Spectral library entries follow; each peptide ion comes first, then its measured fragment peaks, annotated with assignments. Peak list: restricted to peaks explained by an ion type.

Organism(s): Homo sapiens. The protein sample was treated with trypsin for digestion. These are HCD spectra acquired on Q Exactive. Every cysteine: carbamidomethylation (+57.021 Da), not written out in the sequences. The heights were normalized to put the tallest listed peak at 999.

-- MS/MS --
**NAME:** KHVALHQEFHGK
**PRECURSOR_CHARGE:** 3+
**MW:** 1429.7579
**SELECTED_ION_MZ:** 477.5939
m/z	Height	assignment
101.071	73	Q immonium
110.072	912	H immonium
120.081	86	F immonium
129.102	999	y1-H2O
130.086	155	y1-NH3
147.113	306	y1
204.134	227	y2
209.140	257	internal-HV-CO
237.135	213	internal-HV
308.172	73	internal-HVA
341.193	134	y3
421.256	117	internal-HVAL
434.894	192	y11^3
441.714	161	y7^2
488.261	87	y4
533.774	103	y9^2
583.309	260	y10^2
617.305	132	y5
651.838	276	y11^2
728.335	134	y6-NH3
745.361	172	y6
882.421	125	y7
1066.544	210	y9
Match confidence: firm, 99%

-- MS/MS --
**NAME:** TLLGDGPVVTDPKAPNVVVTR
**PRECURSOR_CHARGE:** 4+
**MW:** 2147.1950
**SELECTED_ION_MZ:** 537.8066
m/z	Height	assignment
175.119	191	y1
187.144	872	a2
197.128	90	b2-H2O
215.139	397	b2
217.082	64	internal-TD
226.155	405	internal-PK
254.149	68	internal-GPV
259.140	73	y2-NH3
276.166	112	y2
297.192	206	internal-PKA
375.234	536	y3
392.736	62	y7^2
474.303	429	y4
482.259	64	b5-H2O
492.303	87	y9^2
500.269	61	b5
508.287	88	internal-PKAPN
540.829	999	y10^2
557.291	186	b6
573.371	95	y5
607.354	59	internal-PKAPNV
648.866	177	y12^2
698.399	187	y13^2
735.404	85	b8-H2O
753.413	137	b8
784.466	795	y7
824.970	64	y16^2
855.503	526	y8
910.991	59	y18^2
983.596	77	y9
1080.650	175	y10
Match confidence: firm, 99%

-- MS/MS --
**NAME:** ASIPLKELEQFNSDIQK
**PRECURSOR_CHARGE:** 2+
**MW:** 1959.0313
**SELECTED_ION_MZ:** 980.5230
m/z	Height	assignment
129.102	434	y1-H2O
147.113	126	y1
183.149	118	internal-IP-CO
211.144	137	internal-IP
254.150	155	b3-H2O
257.160	121	y2-H2O
258.144	180	y2-NH3
275.171	120	y2
339.239	270	internal-PLK
369.213	79	b4
388.254	176	y3
468.281	129	internal-PLKE
581.364	109	internal-PLKEL
590.316	100	y5
704.358	140	y6
710.406	106	internal-PLKELE
739.433	101	b7
739.877	206	y12^2
836.434	135	y14-NH3^2
844.944	999	y14^2
851.427	133	y7
852.517	80	b8
901.487	88	y15^2
962.453	94	y8-NH3
1108.525	265	y9
1221.609	282	y10
1350.653	417	y11
1478.748	199	y12
1572.787	98	b14
1688.886	264	y14
Match confidence: firm, 99%

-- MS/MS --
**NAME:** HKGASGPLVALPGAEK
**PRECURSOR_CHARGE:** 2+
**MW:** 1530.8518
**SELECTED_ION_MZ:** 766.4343
m/z	Height	assignment
110.071	542	H immonium
129.102	387	y1-H2O
147.113	90	y1
226.118	58	internal-PGA
248.151	152	b2-H2O
258.145	66	y2-H2O
266.161	386	b2
276.155	62	y2
355.161	151	internal-PGAE
394.220	77	b4
459.759	51	b10^2
481.250	59	b5
483.256	80	y5-H2O
501.266	999	y5
538.273	59	b6
614.350	141	y6
685.387	145	y7
697.902	327	y15^2
757.431	105	parent-H2O^2
847.478	98	b9
918.514	177	b10
994.593	93	y10
1003.603	84	a11
1013.590	52	b11-H2O
1031.598	550	b11
1051.614	99	y11
1138.645	118	y12
1209.684	55	y13
1266.704	681	y14
1394.798	54	y15
Match confidence: firm, 99%

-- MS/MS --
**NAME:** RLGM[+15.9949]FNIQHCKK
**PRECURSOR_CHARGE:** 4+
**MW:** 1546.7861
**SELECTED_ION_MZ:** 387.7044
m/z	Height	assignment
110.071	208	H immonium
112.087	141	R-NH3 immonium
120.081	733	F immonium
129.102	468	y1-H2O
130.086	182	y1-NH3
147.113	317	y1
327.214	999	b3
371.704	296	parent-CH4SO^4
371.955	175	parent-CH4SO^4 iso1
435.238	147	y3
464.244	143	y7^2
474.248	319	b4
572.296	190	y4
Match confidence: firm, 99%